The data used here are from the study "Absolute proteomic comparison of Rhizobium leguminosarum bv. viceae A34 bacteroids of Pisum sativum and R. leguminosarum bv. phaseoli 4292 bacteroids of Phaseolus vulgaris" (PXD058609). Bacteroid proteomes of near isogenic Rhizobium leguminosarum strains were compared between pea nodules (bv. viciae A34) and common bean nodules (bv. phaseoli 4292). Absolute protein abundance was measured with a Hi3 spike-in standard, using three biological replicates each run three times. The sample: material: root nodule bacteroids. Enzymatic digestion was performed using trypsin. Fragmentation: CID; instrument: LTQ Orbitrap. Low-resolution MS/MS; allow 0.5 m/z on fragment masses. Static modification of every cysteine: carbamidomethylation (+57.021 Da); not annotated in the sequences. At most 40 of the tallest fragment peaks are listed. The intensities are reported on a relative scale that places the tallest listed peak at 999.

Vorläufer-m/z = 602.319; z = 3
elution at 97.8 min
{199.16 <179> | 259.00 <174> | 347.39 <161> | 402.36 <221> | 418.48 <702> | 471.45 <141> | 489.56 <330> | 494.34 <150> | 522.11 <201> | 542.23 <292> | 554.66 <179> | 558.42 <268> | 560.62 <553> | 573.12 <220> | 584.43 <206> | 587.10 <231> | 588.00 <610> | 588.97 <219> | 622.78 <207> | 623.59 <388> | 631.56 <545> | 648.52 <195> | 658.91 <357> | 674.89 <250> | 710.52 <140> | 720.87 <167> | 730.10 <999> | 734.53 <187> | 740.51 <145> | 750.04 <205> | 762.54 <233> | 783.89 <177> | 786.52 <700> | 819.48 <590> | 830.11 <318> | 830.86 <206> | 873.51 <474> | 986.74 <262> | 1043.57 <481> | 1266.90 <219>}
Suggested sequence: YFQGTYLLGMAAAALSK (secure, 99%)
Molecular formula: C84H129N19O23S; Intensity explained: 63%; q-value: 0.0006; Observed mass: 1803.935 Da
Explained peaks: 347.39 y3 +LSK; 418.48 y4 +A; 489.56 y5 +A; 560.62 y6 +A; 631.56 y7 +A; 762.54 y8 +M; 819.48 y9 +G; 873.51 b7; 986.74 b8 +L; 1043.57 b9 +G; 588.00 b10++ +M; 623.59 b11++ +A; 658.91 b12++ +A; 730.10 b14++ +AA; 786.52 b15++ +L; 830.11 b16++ +S; 471.45 y5-H2O